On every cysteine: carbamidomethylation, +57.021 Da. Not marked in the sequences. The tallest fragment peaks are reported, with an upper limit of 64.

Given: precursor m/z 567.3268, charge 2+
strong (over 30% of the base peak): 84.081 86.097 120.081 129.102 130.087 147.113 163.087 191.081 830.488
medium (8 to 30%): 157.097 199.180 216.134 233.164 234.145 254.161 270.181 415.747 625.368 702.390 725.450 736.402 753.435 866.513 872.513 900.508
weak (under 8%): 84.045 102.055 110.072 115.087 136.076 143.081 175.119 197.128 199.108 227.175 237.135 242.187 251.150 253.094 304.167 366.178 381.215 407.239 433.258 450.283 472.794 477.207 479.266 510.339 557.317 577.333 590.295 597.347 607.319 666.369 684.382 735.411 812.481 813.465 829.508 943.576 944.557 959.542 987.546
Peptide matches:
1. (+43.01)-FLPRPVFSK [99%]
Calculated mass: 1132.6393 Da
Mass error: -0.2 ppm
Matched intensity: 80%
Bond coverage: 6 of 8
Interpreted peaks:
147.113  y1
234.145  y2
381.215  y3
577.333  y5
830.488  y7
415.747  y7^2
943.576  y8
191.081  b1
304.167  b2
557.317  b4
753.435  b6
900.508  b7
987.546  b8
129.102  y1-18
130.087  y1-17
216.134  y2-18
812.481  y7-18
813.465  y7-17
407.239  y7-17^2
736.402  b6-17
163.087  a1
725.450  a6
872.513  a7
959.542  a8
197.128  internal-PV
254.161  internal-PR
450.283  internal-PRPV
597.347  internal-PRPVF
684.382  internal-PRPVFS
84.081  immonium K-17
86.097  immonium L/I
120.081  immonium F

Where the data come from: Source organism: Homo sapiens. Sample details: material: lung tissue; clinical group: lung squamous cell carcinoma tumor; method: label-free LC-MS/MS, Q Exactive, basic reversed-phase fractionation; fraction: bRPLC fraction 02. The proteins had been digested by trypsin. Note that fragmentation was by HCD.